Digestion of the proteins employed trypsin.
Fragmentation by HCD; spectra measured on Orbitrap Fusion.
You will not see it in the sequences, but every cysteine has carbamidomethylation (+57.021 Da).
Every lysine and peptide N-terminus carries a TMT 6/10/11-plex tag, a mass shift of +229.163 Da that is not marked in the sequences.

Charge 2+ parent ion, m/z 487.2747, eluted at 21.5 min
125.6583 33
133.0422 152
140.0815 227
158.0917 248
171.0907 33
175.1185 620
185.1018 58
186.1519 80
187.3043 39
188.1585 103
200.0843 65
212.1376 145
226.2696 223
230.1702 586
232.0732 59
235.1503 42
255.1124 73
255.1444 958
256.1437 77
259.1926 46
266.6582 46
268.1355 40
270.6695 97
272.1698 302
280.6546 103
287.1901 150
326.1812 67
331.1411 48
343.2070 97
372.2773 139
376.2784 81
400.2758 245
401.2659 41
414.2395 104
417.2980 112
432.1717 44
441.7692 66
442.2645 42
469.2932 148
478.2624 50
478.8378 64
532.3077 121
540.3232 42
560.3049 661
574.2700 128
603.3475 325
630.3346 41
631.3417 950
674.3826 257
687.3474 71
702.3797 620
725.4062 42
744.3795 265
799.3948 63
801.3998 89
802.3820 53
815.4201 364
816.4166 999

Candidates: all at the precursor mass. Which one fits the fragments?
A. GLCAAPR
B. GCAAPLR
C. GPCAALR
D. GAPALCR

Choice A, GLCAAPR. The counts of b and y ions that match are 11 for A, 3 for B, 3 for C and 3 for D.

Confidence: 99%
Annotated peaks: 133.0422 C(cam) immonium | 158.0917 y1-NH3 | 175.1185 y1 | 230.1702 tag ion | 232.0732 internal CA | 255.1444 y2-NH3 | 259.1926 a1 | 272.1698 y2 | 287.1901 b1 | 326.1812 y3-NH3 | 343.2070 y3 | 372.2773 a2 | 400.2758 b2 | 414.2395 y4 | 478.2624 precursor-H2O++ | 532.3077 a3 | 560.3049 b3 | 574.2700 y5 | 603.3475 a4 | 631.3417 b4 | 674.3826 a5 | 687.3474 y6 | 702.3797 b5